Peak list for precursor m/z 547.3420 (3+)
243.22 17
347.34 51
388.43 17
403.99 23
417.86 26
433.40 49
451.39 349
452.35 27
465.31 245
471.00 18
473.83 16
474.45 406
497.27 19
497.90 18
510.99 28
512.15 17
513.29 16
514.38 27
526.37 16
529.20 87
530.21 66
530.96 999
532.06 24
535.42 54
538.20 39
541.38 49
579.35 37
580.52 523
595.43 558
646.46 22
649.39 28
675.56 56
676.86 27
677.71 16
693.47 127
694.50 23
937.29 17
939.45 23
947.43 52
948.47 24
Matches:
#1 (tmtpro)-EVISTLLEK(tmtpro) 99%
Molecular formula: C62[13C]14H132N12[15N]4O22; Monoisotopic mass: 1639.0053 Da; Mass error: -0.7 ppm; Species: Homo sapiens; Observed mass: 1639.004 Da
Peak labels:
243.22 17 ?
347.34 51 y(3)++
388.43 17 ?
403.99 23 y(4)++
417.86 26 b(5)++
433.40 49 y(1)-H2O+
451.39 349 y(1)+
452.35 27 y(1)+ isotope
465.31 245 b(6)-H2O++
471.00 18 ?
473.83 16 ?
474.45 406 b(6)++
497.27 19 ?
497.90 18 ?
510.99 28 ?
512.15 17 ?
513.29 16 ?
514.38 27 ?
526.37 16 ?
529.20 87 ?
530.21 66 ?
530.96 999 b(7)++
532.06 24 ?
535.42 54 ?
538.20 39 ?
541.38 49 ?
579.35 37 ?
580.52 523 y(2)+
595.43 558 b(8)++
646.46 22 b(3)+
649.39 28 ?
675.56 56 y(3)-H2O+
676.86 27 ?
677.71 16 ?
693.47 127 y(3)+
694.50 23 y(3)+ isotope
937.29 17 ?
939.45 23 ?
947.43 52 b(6)+
948.47 24 b(6)+ isotope

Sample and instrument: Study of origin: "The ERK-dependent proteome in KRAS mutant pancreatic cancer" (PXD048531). Derived from Homo sapiens. Conditions of this sample: material: cultured cells; health: pancreatic ductal adenocarcinoma (KRAS mutant); extract: total peptides (global proteome); multiplexed conditions: SCH772984 1 uM vs vehicle (DMSO), 1 h and 24 h; fraction: 15. Protease: trypsin. Mass spectrometer Orbitrap Fusion Lumos, fragmentation CID. MS2 resolution: low (0.5 m/z tolerance).